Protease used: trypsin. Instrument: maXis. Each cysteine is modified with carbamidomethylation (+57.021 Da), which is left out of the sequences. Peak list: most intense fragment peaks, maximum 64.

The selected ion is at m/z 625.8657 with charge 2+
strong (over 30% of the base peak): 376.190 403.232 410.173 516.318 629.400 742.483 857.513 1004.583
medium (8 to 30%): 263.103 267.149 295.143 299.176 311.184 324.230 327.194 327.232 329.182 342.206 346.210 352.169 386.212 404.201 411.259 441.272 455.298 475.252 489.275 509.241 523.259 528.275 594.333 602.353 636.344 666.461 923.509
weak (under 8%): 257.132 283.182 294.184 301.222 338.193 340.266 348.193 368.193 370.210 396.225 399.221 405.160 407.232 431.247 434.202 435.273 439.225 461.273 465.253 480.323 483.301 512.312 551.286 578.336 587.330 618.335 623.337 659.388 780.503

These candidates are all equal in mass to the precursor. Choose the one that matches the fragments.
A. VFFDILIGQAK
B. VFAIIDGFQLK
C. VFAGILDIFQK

(A)
The matched b and y ions number 8 for A, 2 for B and 1 for C.

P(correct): 0.99
Ion assignments:
- y4, 403.23
- y5, 516.32
- y6, 629.40
- y9, 1004.58
- FFD internal, 410.17
- y8, 857.51
- FDI internal, 376.19
- y7, 742.48
- b4, 509.24
- y3-NH3, 329.18
- FDIL internal, 489.28
- DIL internal, 342.21
- FD internal, 263.10
- FF-CO internal, 267.15
- y3, 346.21
- FF internal, 295.14
- FFDI internal, 523.26
- IGQA internal, 370.21